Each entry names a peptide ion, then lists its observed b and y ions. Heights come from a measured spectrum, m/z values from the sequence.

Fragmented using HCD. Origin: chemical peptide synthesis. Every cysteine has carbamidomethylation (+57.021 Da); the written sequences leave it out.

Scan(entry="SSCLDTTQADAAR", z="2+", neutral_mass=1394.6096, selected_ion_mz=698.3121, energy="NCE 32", data=[(948.438,100,"y9"),(833.411,52,"y8"),(1061.522,40,"y10"),(732.363,37,"y7"),(335.102,24,"b3"),(631.316,24,"y6"),(317.193,21,"y3"),(503.257,20,"y5"),(432.220,11,"y4"),(175.119,8,"y1"),(1221.553,7,"y11"),(246.156,5,"y2"),(175.071,4,"b2"),(563.213,4,"b5"),(448.186,3,"b4"),(611.280,3,"y11(2+)"),(664.261,2,"b6"),(531.265,1,"y10(2+)")])

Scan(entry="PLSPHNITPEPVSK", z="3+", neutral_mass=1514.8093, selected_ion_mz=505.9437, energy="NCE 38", data=[(430.266,100,"y4"),(323.669,84,"b6(2+)"),(234.145,74,"y2"),(147.113,51,"y1"),(656.361,50,"y6"),(266.648,40,"b5(2+)"),(211.144,35,"b2"),(757.409,33,"y7"),(298.176,16,"b3"),(532.288,16,"b5"),(561.301,15,"y10(2+)"),(984.536,13,"y9"),(395.229,9,"b4"),(559.309,9,"y5"),(860.462,9,"b8"),(280.158,8,"y5(2+)"),(430.735,8,"b8(2+)"),(759.415,7,"b7"),(609.828,7,"y11(2+)"),(646.331,7,"b6"),(380.211,6,"b7(2+)"),(333.213,5,"y3")])

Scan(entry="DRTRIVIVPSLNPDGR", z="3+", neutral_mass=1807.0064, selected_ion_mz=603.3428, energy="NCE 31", data=[(232.140,100,"y2"),(788.944,97,"b14(2+)"),(855.432,38,"y8"),(477.298,30,"b8(2+)"),(682.904,23,"b12(2+)"),(427.764,17,"b7(2+)"),(428.220,17,"y8(2+)"),(731.430,12,"b13(2+)"),(444.220,10,"y4"),(625.883,9,"b11(2+)"),(758.379,8,"y7"),(175.119,7,"y1"),(371.222,7,"b6(2+)"),(558.263,6,"y5"),(569.341,6,"b10(2+)"),(265.146,6,"b4(2+)"),(768.946,6,"y14(2+)"),(671.347,5,"y6"),(953.589,3,"b8"),(954.500,3,"y9"),(817.455,3,"b15(2+)"),(525.825,2,"b9(2+)"),(854.521,2,"b7"),(1067.584,2,"y10"),(718.423,2,"y13(2+)"),(321.688,2,"b5(2+)"),(272.135,2,"b2"),(529.284,1,"b4"),(347.167,1,"y3"),(1166.653,1,"y11"),(222.614,1,"y4(2+)"),(1279.737,1,"y12")])

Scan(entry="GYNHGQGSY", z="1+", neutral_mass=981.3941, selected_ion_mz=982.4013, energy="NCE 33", data=[(529.215,100,"b5"),(648.274,93,"y6"),(657.274,78,"b6"),(472.194,63,"b4"),(762.317,36,"y7"),(801.327,31,"b8"),(714.295,27,"b7"),(511.215,17,"y5")])

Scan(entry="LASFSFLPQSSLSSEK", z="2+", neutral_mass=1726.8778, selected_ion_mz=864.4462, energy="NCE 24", data=[(962.479,100,"y9"),(1075.563,21,"y10"),(1309.663,15,"y12"),(1222.631,13,"y11"),(653.329,9,"b6"),(766.413,8,"b7"),(272.160,5,"b3"),(185.128,5,"b2"),(737.368,3,"y7"),(450.219,3,"y4"),(1543.764,3,"y14"),(506.261,3,"b5"),(1456.732,3,"y13"),(419.229,2,"b4"),(650.336,2,"y6"),(772.386,2,"y14(2+)"),(363.187,2,"y3"),(865.426,2,"y8"),(563.304,1,"y5"),(481.743,1,"y9(2+)"),(147.113,1,"y1"),(728.870,1,"y13(2+)"),(538.285,1,"y10(2+)"),(276.155,1,"y2"),(807.904,1,"y15(2+)"),(655.335,1,"y12(2+)"),(1278.673,1,"b12"),(1614.801,1,"y15"),(863.466,1,"b8"),(1078.557,1,"b10"),(991.525,1,"b9"),(1165.589,1,"b11")])

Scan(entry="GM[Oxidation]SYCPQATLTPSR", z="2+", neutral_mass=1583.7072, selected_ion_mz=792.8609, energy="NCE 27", data=[(970.532,100,"y9"),(359.204,37,"y3"),(1130.562,36,"y10"),(460.251,20,"y4"),(674.383,16,"y6"),(1380.658,13,"y12"),(205.064,11,"b2"),(745.420,10,"y7"),(565.785,10,"y10(2+)"),(292.096,10,"b3"),(1293.626,8,"y11"),(485.769,8,"y9(2+)"),(615.190,7,"b5"),(573.336,6,"y5"),(1226.518,4,"b11"),(455.159,4,"b4"),(873.479,3,"y8"),(911.339,3,"b8"),(1125.470,2,"b10"),(840.302,2,"b7"),(175.119,2,"y1"),(1012.386,2,"b9"),(690.832,1,"y12(2+)"),(647.316,1,"y11(2+)")])

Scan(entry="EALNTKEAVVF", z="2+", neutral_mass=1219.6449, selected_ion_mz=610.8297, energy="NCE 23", data=[(265.155,100,"y2"),(956.505,97,"b9"),(166.086,59,"y1"),(1055.573,23,"b10"),(478.756,20,"b9(2+)"),(857.436,16,"b8"),(907.488,16,"y8"),(201.087,16,"b2"),(528.290,11,"b10(2+)"),(1020.572,9,"y9"),(793.445,9,"y7"),(314.171,7,"b3"),(429.222,6,"b8(2+)"),(692.398,5,"y6"),(529.262,5,"b5"),(510.790,4,"y9(2+)"),(428.214,3,"b4"),(657.357,2,"b6"),(786.399,2,"b7"),(364.223,1,"y3"),(329.182,1,"b6(2+)"),(435.260,1,"y4")])

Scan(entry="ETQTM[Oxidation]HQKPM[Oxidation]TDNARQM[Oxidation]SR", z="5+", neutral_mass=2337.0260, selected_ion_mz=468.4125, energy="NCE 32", data=[(439.717,100,"y7(2+)"),(669.798,99,"y11(2+)"),(231.098,91,"b2"),(577.939,75,"y14(3+)"),(446.868,60,"y11(3+)"),(626.950,48,"y15(3+)"),(547.754,41,"y9(2+)"),(497.230,37,"y8(2+)"),(489.566,30,"y12(3+)"),(660.633,27,"y16(3+)"),(733.846,26,"y12(2+)"),(537.245,19,"y4"),(175.119,14,"y1"),(262.151,13,"y2"),(449.201,12,"b11(3+)"),(532.252,12,"y13(3+)"),(382.695,9,"y6(2+)")])